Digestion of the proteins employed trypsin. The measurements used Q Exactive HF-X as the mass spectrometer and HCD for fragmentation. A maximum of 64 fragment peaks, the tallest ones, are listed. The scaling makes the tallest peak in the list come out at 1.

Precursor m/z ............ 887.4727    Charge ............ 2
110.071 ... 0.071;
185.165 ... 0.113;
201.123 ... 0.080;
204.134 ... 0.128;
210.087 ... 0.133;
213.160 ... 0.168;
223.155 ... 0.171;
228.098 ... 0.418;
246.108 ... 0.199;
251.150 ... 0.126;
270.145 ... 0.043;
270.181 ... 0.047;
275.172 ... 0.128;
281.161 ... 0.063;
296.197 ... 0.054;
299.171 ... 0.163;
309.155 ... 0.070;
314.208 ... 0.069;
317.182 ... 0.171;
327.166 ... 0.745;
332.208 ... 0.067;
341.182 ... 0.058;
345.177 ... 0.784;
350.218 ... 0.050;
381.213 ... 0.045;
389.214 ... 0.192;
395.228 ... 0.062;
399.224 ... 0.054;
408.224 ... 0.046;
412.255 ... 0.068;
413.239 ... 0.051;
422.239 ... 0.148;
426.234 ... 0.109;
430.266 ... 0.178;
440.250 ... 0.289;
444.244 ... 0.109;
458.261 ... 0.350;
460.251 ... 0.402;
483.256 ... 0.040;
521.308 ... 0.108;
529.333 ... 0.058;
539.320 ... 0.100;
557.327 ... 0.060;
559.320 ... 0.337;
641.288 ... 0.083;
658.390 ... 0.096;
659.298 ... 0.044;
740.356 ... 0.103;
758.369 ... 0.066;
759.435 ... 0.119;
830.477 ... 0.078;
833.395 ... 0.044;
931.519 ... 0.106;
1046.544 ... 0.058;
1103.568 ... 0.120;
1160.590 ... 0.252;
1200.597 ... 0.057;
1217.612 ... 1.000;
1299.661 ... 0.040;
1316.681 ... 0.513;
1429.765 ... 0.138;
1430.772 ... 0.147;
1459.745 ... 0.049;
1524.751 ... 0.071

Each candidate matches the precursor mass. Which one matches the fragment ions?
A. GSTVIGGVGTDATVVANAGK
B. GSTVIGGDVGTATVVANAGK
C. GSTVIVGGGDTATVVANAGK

Option C.

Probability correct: 99%
Explained peaks: internal VI-CO 185.165 | internal TV 201.123 | y2 204.134 | internal VI 213.160 | b3-H2O 228.098 | b3 246.108 | internal IVG 270.181 | y3 275.172 | internal TVI-H2O 296.197 | internal TVI 314.208 | a4 317.182 | b4-H2O 327.166 | b4 345.177 | y4 389.214 | a5 430.266 | b5-H2O 440.250 | b5 458.261 | y5 460.251 | a6 529.333 | b6-H2O 539.320 | b6 557.327 | y6 559.320 | y7 658.390 | y8 759.435 | y9 830.477 | y10 931.519 | y11 1046.544 | y12 1103.568 | y13 1160.590 | y14 1217.612 | y15-NH3 1299.661 | y15 1316.681 | y16 1429.765 | y16 13C 1430.772